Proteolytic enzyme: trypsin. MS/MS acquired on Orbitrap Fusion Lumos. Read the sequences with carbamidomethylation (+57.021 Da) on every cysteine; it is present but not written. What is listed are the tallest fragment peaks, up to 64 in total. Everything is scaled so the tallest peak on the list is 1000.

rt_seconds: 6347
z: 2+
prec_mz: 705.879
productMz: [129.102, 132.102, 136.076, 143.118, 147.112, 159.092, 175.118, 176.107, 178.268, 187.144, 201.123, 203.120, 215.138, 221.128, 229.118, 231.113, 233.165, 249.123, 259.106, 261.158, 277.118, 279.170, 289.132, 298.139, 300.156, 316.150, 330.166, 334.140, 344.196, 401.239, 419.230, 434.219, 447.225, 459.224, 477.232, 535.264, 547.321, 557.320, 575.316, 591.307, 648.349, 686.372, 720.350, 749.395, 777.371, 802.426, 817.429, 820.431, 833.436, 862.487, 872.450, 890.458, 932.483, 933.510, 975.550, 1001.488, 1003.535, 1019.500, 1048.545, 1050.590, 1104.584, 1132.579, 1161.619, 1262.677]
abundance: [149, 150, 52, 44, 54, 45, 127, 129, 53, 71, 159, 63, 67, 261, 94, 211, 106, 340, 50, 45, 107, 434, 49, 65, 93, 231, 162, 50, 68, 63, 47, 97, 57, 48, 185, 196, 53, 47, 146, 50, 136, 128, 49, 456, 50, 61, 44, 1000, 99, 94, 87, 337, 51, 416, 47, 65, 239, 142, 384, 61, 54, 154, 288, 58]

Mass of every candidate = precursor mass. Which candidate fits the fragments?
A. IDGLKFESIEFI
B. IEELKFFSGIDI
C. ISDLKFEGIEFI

C. Matches among the b and y ions: 6 for A, 1 for B and 9 for C.

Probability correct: 0.99
What each peak is: 132.102 y1, 279.170 y2, 201.123 b2, 316.150 b3, 557.320 b5, 833.436 b7, 890.458 b8, 1003.535 b9, 1132.579 b10, 261.158 y2-H2O, 298.139 b3-H2O, 872.450 b8-H2O, 975.550 a9, 300.156 internal EGI, 334.140 internal FEG, 447.225 internal FEGI
Probably mixed in: FTLDIATLTGAMR, 2+, precursor 705.38. Ions: 175.118 y1, 249.123 b2, 434.219 y4, 477.232 b4, 535.264 y5, 648.349 y6, 749.395 y7, 820.431 y8, 933.510 y9, 1048.545 y10, 1104.584 b11, 1161.619 y11, 1262.677 y12